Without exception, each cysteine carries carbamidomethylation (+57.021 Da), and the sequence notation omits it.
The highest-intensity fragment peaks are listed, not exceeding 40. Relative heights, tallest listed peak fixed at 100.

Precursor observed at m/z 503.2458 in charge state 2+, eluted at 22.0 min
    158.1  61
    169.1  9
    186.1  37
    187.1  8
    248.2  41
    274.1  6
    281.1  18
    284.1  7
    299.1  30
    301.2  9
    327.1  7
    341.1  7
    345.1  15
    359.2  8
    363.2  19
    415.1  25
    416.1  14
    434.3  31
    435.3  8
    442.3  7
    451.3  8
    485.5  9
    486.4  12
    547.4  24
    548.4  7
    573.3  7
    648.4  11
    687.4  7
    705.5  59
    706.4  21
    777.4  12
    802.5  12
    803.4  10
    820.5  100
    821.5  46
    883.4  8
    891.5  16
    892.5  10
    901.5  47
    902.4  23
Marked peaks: a2 at 158.1 | b2-NH3 at 169.1 | b2 at 186.1 | y2 at 248.2 | y5 2+ at 274.1 | b3-NH3 at 284.1 | b3 at 301.2 | b4-NH3 at 341.1 | y3 at 363.2 | y4 at 434.3 | y4 isotope at 435.3 | b5-NH3 at 442.3 | y5 at 547.4 | y5 isotope at 548.4 | y6 at 648.4 | y7-H2O at 687.4 | y7 at 705.5 | y7 isotope at 706.4 | y8-H2O at 802.5 | y8 at 820.5 | y8 isotope at 821.5 | y9 at 891.5 | y9 isotope at 892.5
Proposed peptide: NADGTIADTK
Probability correct: 0.99
Mods: none | Elemental formula: C40H68N12O18 | Monoisotopic mass: 1004.4775 Da | Mass error: -0.4 ppm | Intensity explained: 68% | Bond coverage: 8 of 9 | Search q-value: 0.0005 | Precursor neutral mass: 1004.477 Da

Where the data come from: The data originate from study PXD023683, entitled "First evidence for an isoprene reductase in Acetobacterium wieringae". Conditions of this sample: organism: enrichment culture (Acetobacterium wieringae and Comamonas sp.); material: cells; medium: H2/bicarbonate minimal medium; treatment: isoprene; time: 10 days. Proteins were digested with trypsin. Fragment spectra were generated by HCD and measured on Orbitrap Fusion Lumos. The fragment scans are low resolution (about ±0.5 m/z).